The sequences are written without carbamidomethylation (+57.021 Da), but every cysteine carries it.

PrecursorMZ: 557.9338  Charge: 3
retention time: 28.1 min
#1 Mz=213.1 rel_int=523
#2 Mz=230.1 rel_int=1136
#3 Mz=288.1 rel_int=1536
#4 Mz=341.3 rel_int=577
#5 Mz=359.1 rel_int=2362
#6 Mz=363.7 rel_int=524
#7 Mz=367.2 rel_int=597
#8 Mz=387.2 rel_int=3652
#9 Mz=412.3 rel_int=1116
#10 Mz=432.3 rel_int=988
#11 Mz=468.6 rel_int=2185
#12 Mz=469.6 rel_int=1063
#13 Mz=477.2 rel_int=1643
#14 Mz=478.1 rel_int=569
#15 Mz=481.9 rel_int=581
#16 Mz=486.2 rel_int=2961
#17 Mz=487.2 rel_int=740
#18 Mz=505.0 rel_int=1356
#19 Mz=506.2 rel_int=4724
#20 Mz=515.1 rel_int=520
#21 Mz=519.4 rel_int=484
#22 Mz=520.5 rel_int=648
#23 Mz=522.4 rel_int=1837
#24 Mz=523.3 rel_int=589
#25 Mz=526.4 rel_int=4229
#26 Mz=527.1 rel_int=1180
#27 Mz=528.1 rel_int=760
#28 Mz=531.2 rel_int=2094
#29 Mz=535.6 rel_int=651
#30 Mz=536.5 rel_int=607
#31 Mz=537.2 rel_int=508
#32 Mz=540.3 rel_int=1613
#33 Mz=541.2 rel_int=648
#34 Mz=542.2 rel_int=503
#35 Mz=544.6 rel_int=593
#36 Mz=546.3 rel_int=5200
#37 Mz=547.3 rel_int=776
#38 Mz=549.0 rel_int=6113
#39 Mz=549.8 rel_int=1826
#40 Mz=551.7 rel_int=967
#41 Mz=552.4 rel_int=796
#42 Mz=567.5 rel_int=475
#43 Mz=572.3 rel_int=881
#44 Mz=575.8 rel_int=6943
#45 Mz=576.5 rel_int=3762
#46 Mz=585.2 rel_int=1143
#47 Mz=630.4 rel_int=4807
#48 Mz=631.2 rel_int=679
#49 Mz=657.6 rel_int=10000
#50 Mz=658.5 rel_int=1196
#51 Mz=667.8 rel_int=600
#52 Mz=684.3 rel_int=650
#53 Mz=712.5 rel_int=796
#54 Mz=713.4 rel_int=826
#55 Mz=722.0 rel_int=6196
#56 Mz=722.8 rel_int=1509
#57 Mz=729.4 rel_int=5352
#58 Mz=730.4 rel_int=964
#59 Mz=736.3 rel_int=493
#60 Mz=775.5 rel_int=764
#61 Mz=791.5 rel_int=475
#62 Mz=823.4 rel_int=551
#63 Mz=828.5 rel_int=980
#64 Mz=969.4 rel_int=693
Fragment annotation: b2-NH3 213.1, b2 230.1, b3 359.1, y6++ 363.7, y7++ 412.3, y8++ 468.6, b4 522.4, b4 13C 523.3, y9++ 526.4, y5-NH3 572.3, y10++ 575.8, y11++ 657.6, y12++ 722.0, b6 736.3, y7 823.4
What it could be: {"DNEYVDIPHEALEK": "99%"}
Formula: C73H110N18O27
Monoisotopic mass: 1670.7788 Da
Precursor error: +0.5 ppm
Matched intensity: 35%
Bonds covered: 7 of 13
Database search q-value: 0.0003
Observed mass: 1670.780 Da
Order taken from the database: D1-N2, H9-K14

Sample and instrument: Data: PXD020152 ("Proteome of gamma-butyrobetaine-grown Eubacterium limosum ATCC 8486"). The sample was prepared from Eubacterium limosum. Proteome of Eubacterium limosum grown on gamma-butyrobetaine to identify enzymes for its demethylation. Four biological replicate cultures were analyzed; comparison to lactate-grown cells comes from earlier datasets. Proteolysis: trypsin. Source instrument: Orbitrap Fusion. Expect fragment mass errors of up to 0.5 m/z.